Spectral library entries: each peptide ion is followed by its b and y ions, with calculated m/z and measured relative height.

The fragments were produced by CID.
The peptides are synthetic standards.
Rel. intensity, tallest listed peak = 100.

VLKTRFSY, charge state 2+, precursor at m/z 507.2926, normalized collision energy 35
```
182.0812|5 [y1]
213.1598|11 [b2]
269.1132|3 [y2]
341.2547|2 [b3]
373.2396|2 [b6²⁺]
401.2163|100 [y6²⁺]
416.1816|5 [y3]
416.7556|14 [b7²⁺]
442.3024|4 [b4]
457.7584|48 [y7²⁺]
572.2827|8 [y4]
598.4035|4 [b5]
673.3304|57 [y5]
745.4719|4 [b6]
801.4254|61 [y6]
832.5040|4 [b7]
914.5094|4 [y7]
```

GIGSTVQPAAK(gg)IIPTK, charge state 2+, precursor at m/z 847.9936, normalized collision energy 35
```
345.2133|28 [y3]
416.2140|1 [b5]
458.2973|9 [y4]
515.2824|3 [b6]
526.8268|2 [y9²⁺]
571.3813|4 [y5]
590.8561|3 [y10²⁺]
640.3903|1 [y11²⁺]
643.3409|9 [b7]
690.9141|3 [y12²⁺]
734.4301|3 [y13²⁺]
740.3937|1 [b8]
762.9409|12 [y14²⁺]
774.9409|1 [b15²⁺]
811.4308|2 [b9]
813.5193|7 [y6]
819.4828|3 [y15²⁺]
882.4680|2 [b10]
884.5564|5 [y7]
955.5935|3 [y8]
1052.6462|100 [y9]
1124.6058|3 [b11]
1180.7048|37 [y10]
1237.6899|8 [b12]
1279.7732|10 [y11]
1350.7739|39 [b13]
1380.8209|2 [y12]
```

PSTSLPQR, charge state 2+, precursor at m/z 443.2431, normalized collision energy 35
```
175.1190|4 [y1]
185.0921|18 [b2]
257.1608|3 [y4²⁺]
286.1397|5 [b3]
303.1775|1 [y2]
373.1718|5 [b4]
400.2303|100 [y3]
486.2558|20 [b5]
513.3143|21 [y4]
600.3464|37 [y5]
701.3940|68 [y6]
711.3672|5 [b7]
788.4261|34 [y7]
```

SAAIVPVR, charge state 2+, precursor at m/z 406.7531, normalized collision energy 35
```
159.0764|17 [b2]
175.1190|9 [y1]
230.1135|24 [b3]
274.1874|2 [y2]
292.2000|2 [y5²⁺]
327.7185|27 [y6²⁺]
343.1976|52 [b4]
363.2371|2 [y7²⁺]
371.2401|40 [y3]
442.2660|30 [b5]
470.3085|100 [y4]
583.3926|35 [y5]
638.3872|2 [b7]
654.4297|44 [y6]
```

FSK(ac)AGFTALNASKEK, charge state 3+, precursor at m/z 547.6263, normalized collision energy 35
```
235.1077|6 [b2]
246.1448|16 [y4²⁺]
276.1554|3 [y2]
281.6634|2 [y5²⁺]
338.6848|3 [y6²⁺]
340.6738|1 [b6²⁺]
391.1976|2 [b7²⁺]
395.2269|6 [y7²⁺]
404.2504|2 [y3]
405.2133|8 [b3]
426.7162|3 [b8²⁺]
430.7455|7 [y8²⁺]
476.2504|8 [b4]
481.2693|10 [y9²⁺]
483.2582|10 [b9²⁺]
491.2824|61 [y4]
533.2719|11 [b5]
540.2797|3 [b10²⁺]
554.8035|1 [y10²⁺]
562.3195|6 [y5]
575.7982|9 [b11²⁺]
583.3142|32 [y11²⁺]
618.8328|81 [y12²⁺]
676.3624|25 [y6]
680.3402|4 [b6]
683.3617|4 [b13²⁺]
703.8856|100 [y13²⁺]
747.4016|80 [y14²⁺]
781.3879|16 [b7]
789.4465|7 [y7]
852.4250|8 [b8]
860.4836|5 [y8]
961.5313|3 [y9]
965.5091|3 [b9]
```

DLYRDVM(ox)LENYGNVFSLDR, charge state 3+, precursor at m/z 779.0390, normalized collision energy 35
```
290.1459|5 [y2]
403.2299|6 [y3]
455.2104|2 [b7²⁺]
490.2620|26 [y4]
511.7524|5 [b8²⁺]
535.7669|3 [y9²⁺]
548.2827|2 [b4]
576.2737|15 [b9²⁺]
592.7884|7 [y10²⁺]
633.2952|16 [b10²⁺]
637.3304|65 [y5]
657.3097|2 [y11²⁺]
713.8517|3 [y12²⁺]
714.8268|56 [b11²⁺]
736.3988|11 [y6]
743.3376|11 [b12²⁺]
762.3781|6 [b6]
800.3590|9 [b13²⁺]
836.9036|1 [y14²⁺]
849.8932|100 [b14²⁺]
850.4418|26 [y7]
894.4171|3 [y15²⁺]
907.4632|43 [y8]
909.4135|13 [b7]
923.4274|22 [b15²⁺]
966.9435|6 [b16²⁺]
972.4677|1 [y16²⁺]
1022.4976|6 [b8]
1023.4855|13 [b17²⁺]
1053.9993|3 [y17²⁺]
1070.5265|9 [y9]
1080.9989|5 [b18²⁺]
1151.5402|9 [b9]
1184.5695|12 [y10]
1265.5830|5 [b10]
1313.6121|1 [y11]
1428.6464|1 [b11]
```

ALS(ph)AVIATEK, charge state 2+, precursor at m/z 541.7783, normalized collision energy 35
```
185.1284|15 [b2]
276.1554|7 [y2]
330.7000|2 [y6²⁺]
352.1268|10 [b3]
366.2185|2 [y7²⁺]
377.2031|33 [y3]
423.1639|4 [b4]
448.2402|98 [y4]
449.7177|17 [y8²⁺]
506.2597|12 [y9²⁺]
522.2324|37 [b5]
561.3243|100 [y5]
635.3164|10 [b6]
660.3926|43 [y6]
706.3535|17 [b7]
731.4298|24 [y7]
807.4012|2 [b8]
898.4282|68 [y8]
936.4438|2 [b9]
```

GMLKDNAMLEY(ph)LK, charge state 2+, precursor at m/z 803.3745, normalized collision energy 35
```
260.1969|3 [y2]
302.1533|5 [b3]
365.6812|1 [b7²⁺]
430.2483|4 [b4]
431.2015|2 [b8²⁺]
487.7435|5 [b9²⁺]
503.2265|23 [y3]
531.2405|2 [y8²⁺]
545.2752|18 [b5]
588.7540|2 [y9²⁺]
632.2691|15 [y4]
652.8015|34 [y10²⁺]
659.3181|15 [b6]
673.7797|14 [b11²⁺]
709.3435|100 [y11²⁺]
730.3552|8 [b7]
745.3532|43 [y5]
774.8637|12 [y12²⁺]
861.3957|4 [b8]
876.3937|16 [y6]
947.4308|15 [y7]
974.4798|18 [b9]
1061.4738|28 [y8]
1103.5223|6 [b10]
1176.5006|43 [y9]
1304.5956|4 [y10]
1346.5520|3 [b11]
1417.6797|1 [y11]
1459.6361|2 [b12]
```

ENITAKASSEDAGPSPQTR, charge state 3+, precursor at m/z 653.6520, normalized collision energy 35
```
244.0928|3 [b2]
251.1426|4 [y4²⁺]
276.1666|3 [y2]
294.6586|1 [y5²⁺]
343.1850|46 [y6²⁺]
357.1768|3 [b3]
371.6957|25 [y7²⁺]
404.2252|2 [y3]
407.2143|5 [y8²⁺]
408.2165|2 [b8²⁺]
458.2245|2 [b4]
464.7278|4 [y9²⁺]
501.2780|32 [y4]
516.2538|3 [b10²⁺]
529.2617|5 [b5]
572.7651|4 [y11²⁺]
573.7673|10 [b11²⁺]
588.3100|10 [y5]
609.2858|18 [b12²⁺]
616.2811|3 [y12²⁺]
637.7966|47 [b13²⁺]
685.3628|100 [y6]
686.3230|22 [b14²⁺]
715.8472|6 [y14²⁺]
728.3937|3 [b7]
729.8390|6 [b15²⁺]
742.3842|52 [y7]
751.3657|11 [y15²⁺]
801.8895|27 [y16²⁺]
813.4213|7 [y8]
815.4258|3 [b8]
842.3947|2 [b17²⁺]
858.4316|12 [y17²⁺]
892.9185|1 [b18²⁺]
928.4483|4 [y9]
1031.5004|3 [b10]
1146.5273|6 [b11]
1217.5645|9 [b12]
1274.5859|14 [b13]
```

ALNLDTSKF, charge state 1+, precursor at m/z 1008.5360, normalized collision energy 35
```
294.1812|6 [y2]
299.1714|15 [b3]
381.2133|14 [y3]
412.2554|21 [b4]
482.2609|69 [y4]
527.2824|49 [b5]
597.2878|47 [y5]
628.3301|75 [b6]
710.3719|34 [y6]
715.3621|100 [b7]
824.4149|56 [y7]
843.4570|81 [b8]
937.4989|7 [y8]
```

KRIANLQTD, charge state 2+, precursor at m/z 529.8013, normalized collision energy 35
```
235.0925|48 [y2]
285.2033|13 [b2]
348.7294|8 [b6²⁺]
363.1510|10 [y3]
398.2874|18 [b3]
412.7587|57 [b7²⁺]
463.2825|67 [b8²⁺]
465.7538|2 [y8²⁺]
469.3245|18 [b4]
476.2351|5 [y4]
583.3674|30 [b5]
590.2780|2 [y5]
696.4515|51 [b6]
774.3992|7 [y7]
824.5101|100 [b7]
930.5003|8 [y8]
```

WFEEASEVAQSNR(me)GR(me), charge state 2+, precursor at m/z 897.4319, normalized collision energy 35
```
334.1550|9 [b2]
408.7254|2 [y7²⁺]
416.2728|3 [y3]
458.2596|25 [y8²⁺]
463.1976|14 [b3]
522.7809|5 [y9²⁺]
530.3157|8 [y4]
566.2969|10 [y10²⁺]
592.2402|9 [b4]
601.8154|64 [y11²⁺]
617.3478|6 [y5]
663.2773|8 [b5]
666.3367|67 [y12²⁺]
730.8580|31 [y13²⁺]
745.4064|13 [y6]
750.3093|19 [b6]
774.8575|4 [b13²⁺]
803.3682|4 [b14²⁺]
804.3923|9 [y14²⁺]
816.4435|15 [y7]
879.3519|100 [b7]
915.5119|18 [y8]
978.4203|10 [b8]
1044.5544|3 [y9]
1049.4574|6 [b9]
1131.5865|4 [y10]
1177.5160|4 [b10]
1202.6237|3 [y11]
1264.5481|3 [b11]
1331.6663|3 [y12]
1378.5909|1 [b12]
1460.7089|2 [y13]
1548.7078|9 [b13]
1605.7292|14 [b14]
```

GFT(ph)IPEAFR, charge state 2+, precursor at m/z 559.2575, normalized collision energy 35
```
205.0972|2 [b2]
310.1635|4 [y5²⁺]
322.1874|2 [y2]
386.1112|10 [b3]
393.2245|2 [y3]
499.1952|13 [b4]
522.2671|2 [y4]
530.7468|22 [y8²⁺]
619.3198|100 [y5]
732.4039|5 [y6]
913.4179|4 [y7]
```

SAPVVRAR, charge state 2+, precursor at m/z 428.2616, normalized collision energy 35
```
159.0764|2 [b2]
175.1190|9 [y1]
246.1561|2 [y2]
251.1664|3 [y4²⁺]
256.1292|1 [b3]
300.7007|1 [y5²⁺]
341.2057|27 [b7²⁺]
349.2270|100 [y6²⁺]
355.1976|1 [b4]
384.7456|9 [y7²⁺]
402.2572|4 [y3]
501.3256|5 [y4]
600.3940|3 [y5]
610.3671|3 [b6]
681.4042|8 [b7]
697.4468|6 [y6]
```